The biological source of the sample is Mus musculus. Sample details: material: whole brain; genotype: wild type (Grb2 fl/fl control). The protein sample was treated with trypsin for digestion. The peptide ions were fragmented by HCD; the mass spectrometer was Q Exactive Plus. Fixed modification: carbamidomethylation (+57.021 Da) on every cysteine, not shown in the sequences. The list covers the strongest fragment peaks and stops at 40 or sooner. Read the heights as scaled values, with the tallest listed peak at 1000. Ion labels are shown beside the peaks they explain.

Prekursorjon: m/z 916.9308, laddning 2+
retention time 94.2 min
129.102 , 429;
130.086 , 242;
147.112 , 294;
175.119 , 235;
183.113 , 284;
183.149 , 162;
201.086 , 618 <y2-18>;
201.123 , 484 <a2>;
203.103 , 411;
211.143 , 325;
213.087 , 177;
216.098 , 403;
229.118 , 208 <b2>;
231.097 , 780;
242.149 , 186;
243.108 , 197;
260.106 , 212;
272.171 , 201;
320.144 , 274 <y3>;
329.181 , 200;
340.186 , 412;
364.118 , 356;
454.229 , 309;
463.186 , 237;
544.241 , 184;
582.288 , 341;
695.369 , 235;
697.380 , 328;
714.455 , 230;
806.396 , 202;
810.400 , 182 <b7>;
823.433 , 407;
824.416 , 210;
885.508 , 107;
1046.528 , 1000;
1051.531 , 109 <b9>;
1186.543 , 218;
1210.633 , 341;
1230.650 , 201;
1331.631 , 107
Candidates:
  EVPLENQLQSM[Oxidation]EVTEA (confidence 90%)
Mods: oxidation on M11; Precursor mass error: -2.1 ppm; Explained intensity: 16%; Backbone bonds with an ion: 4 of 15; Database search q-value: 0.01; Species: Mus musculus; Order not fixed by the main ion series: E1-V2, P3-Q7, L8-Q9, S10-V13, T14-A16